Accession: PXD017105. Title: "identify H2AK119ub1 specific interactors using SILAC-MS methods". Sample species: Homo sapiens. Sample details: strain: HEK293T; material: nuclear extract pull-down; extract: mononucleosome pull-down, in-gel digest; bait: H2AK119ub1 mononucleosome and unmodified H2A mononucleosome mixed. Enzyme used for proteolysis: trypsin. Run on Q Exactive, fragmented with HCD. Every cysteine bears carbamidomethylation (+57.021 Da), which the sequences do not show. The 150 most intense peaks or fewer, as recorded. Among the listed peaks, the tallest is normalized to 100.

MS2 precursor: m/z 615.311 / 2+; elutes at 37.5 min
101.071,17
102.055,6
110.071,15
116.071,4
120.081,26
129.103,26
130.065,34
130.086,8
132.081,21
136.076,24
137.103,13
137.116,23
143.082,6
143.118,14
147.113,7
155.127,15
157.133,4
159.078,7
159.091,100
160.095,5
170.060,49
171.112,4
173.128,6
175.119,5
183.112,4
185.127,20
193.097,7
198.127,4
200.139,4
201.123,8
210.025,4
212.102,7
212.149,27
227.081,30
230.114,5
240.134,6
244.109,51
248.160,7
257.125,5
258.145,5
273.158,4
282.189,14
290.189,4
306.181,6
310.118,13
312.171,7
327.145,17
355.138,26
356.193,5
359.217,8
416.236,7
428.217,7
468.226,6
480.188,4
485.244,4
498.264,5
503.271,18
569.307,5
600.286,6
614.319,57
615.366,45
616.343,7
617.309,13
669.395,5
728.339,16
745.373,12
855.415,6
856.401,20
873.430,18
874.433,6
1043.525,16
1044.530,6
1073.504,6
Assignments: 155.127 -> y1, 212.149 -> y2, 359.217 -> y3, 416.236 -> y4, 503.271 -> y5, 617.309 -> y6, 745.373 -> y7, 873.430 -> y8, 1043.525 -> y10, 244.109 -> b2, 485.244 -> b4, 137.116 -> y1-H2O, 600.286 -> y6-NH3, 728.339 -> y7-NH3, 855.415 -> y8-H2O, 856.401 -> y8-NH3, 428.217 -> y8-H2O++, 468.226 -> b4-NH3, 143.118 -> internal-GI-CO, 171.112 -> internal-GI, 257.125 -> internal-QQ, 101.071 -> imm Q, 120.081 -> imm F, 159.091 -> imm W, 160.095 -> imm W iso1, 874.433 -> y8 iso1, 1044.530 -> y10 iso1
What it could be:
1. WGIQQNSGFGK[+8.0142], probability 99%
Modified residues: a heavy SILAC label on K11 | Molecular formula: C49[13C]6H80N14[15N]2O16 | Calculated mass: 1228.6080 Da | Intensity explained: 44% | Bond coverage: 10 of 10 | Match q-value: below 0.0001 | Protein match: UAP56-interacting factor (FYTTD1, Q96QD9) | Species: Homo sapiens | Measured neutral mass: 1228.607 Da | Order not fixed by the main ion series: none